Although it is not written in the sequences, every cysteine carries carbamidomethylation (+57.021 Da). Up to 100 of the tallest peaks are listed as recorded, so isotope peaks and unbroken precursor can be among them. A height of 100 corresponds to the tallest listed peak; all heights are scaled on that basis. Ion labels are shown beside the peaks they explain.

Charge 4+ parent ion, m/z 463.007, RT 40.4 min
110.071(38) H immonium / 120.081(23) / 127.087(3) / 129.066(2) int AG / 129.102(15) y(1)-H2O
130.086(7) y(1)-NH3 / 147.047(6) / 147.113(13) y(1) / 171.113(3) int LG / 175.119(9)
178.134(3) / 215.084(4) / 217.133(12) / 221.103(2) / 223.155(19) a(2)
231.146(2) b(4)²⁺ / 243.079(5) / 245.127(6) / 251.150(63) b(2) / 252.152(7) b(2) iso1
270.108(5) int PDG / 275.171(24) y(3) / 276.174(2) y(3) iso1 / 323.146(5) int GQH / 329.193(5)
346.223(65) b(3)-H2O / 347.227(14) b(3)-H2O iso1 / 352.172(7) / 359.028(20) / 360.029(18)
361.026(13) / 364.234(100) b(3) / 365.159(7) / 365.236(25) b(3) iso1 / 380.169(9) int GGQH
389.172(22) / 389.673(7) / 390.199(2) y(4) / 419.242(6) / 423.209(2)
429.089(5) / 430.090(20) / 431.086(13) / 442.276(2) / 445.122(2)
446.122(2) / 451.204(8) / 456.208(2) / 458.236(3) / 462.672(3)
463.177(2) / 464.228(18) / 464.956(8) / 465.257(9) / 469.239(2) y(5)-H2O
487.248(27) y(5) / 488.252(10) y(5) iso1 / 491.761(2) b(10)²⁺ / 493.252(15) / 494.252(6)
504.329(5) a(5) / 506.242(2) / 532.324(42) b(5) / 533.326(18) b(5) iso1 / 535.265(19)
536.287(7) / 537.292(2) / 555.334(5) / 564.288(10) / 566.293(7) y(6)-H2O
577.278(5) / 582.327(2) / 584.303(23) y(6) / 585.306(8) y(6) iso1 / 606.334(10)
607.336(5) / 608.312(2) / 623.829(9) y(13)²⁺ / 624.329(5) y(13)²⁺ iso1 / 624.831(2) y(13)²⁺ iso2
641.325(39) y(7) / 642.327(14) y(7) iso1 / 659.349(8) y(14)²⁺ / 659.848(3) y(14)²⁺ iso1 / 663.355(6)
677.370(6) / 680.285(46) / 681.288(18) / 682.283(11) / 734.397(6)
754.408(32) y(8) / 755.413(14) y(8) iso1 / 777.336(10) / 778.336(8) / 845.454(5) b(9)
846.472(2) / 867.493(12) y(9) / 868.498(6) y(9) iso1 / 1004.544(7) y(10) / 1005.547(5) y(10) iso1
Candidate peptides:
* HLLPAAGGQHLLGPPDGAK | 99%
Theoretical neutral mass: 1848.0006 Da; Matched intensity: 60%; Bond coverage: 14 of 18; Observed mass: 1847.999 Da; Residues whose order the peaks leave open: H1-L2, G7-Q9, G17-A18

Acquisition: The sample was obtained from Homo sapiens. Acquired with HCD fragmentation.